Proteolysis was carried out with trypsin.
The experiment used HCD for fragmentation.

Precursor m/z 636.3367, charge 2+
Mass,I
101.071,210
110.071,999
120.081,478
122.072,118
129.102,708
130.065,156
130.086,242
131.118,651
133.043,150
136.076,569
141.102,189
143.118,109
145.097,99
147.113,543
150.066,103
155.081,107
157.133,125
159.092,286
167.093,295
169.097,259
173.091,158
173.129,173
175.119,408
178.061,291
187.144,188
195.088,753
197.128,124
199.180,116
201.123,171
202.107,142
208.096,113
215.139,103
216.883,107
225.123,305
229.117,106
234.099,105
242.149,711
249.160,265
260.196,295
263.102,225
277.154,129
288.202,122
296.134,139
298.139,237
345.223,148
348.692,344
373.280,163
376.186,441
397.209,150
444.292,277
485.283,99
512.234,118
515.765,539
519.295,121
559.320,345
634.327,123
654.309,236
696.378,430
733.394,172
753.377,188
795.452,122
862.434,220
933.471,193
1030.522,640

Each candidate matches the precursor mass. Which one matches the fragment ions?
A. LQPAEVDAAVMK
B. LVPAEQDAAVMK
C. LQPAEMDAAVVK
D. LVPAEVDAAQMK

A. b and y ions that find a matching peak: 10 for A, 4 for B, 7 for C and 1 for D.

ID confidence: 0.99
Fragment matches: {"147.113": "y1", "519.295": "y5", "634.327": "y6", "733.394": "y7", "862.434": "y8", "933.471": "y9", "1030.522": "y10", "515.765": "y10++", "242.149": "b2", "753.377": "b7", "129.102": "y1-H2O", "130.086": "y1-NH3", "225.123": "b2-NH3", "298.139": "internal PAE", "397.209": "internal PAEV", "512.234": "internal PAEVD", "101.071": "imm. Q"}